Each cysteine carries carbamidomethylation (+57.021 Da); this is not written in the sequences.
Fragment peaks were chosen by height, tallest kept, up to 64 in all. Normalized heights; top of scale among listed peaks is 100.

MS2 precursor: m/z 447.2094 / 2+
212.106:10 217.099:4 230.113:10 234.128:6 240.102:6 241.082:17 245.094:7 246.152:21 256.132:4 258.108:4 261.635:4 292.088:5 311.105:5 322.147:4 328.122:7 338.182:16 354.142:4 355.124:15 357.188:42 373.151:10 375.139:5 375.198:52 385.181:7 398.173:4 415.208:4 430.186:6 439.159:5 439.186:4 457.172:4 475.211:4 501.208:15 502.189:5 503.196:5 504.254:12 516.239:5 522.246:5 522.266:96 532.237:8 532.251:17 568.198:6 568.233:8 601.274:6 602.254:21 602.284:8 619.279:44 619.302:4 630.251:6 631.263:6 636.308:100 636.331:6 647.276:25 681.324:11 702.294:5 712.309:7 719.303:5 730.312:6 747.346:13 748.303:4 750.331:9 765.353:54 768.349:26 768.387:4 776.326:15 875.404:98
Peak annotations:
246.152,y2+ +AR
375.198,y3+ +E
522.266,y4+ +F
261.635,y4++
636.308,y5+ +N
765.353,y6+ +E
258.108,b2+ +QE
719.303,b6+
357.188,y3-H2O+
504.254,y4-H2O+
619.279,y5-NH3+
747.346,y6-H2O+
240.102,b2-H2O+
241.082,b2-NH3+
354.142,b3-H2O+
355.124,b3-NH3+
501.208,b4-H2O+
502.189,b4-NH3+
630.251,b5-H2O+
230.113,a2+
Plausible peptides:
- QENFEAR, secure, 99%
Molecular formula: C37H56N12O14
Precursor error: +0.4 ppm
Matched intensity: 54%
Backbone bonds with an ion: 6 of 6
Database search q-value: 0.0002
Source protein: LPS-assembly protein LptD (lptD, A0A0H3CA88)
Protein's organism: Caulobacter vibrioides

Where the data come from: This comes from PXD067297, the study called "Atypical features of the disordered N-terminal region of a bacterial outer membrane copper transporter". The sample was sourced from Caulobacter vibrioides NA1000. Protease for the digest: trypsin. Instrument used: timsTOF Pro.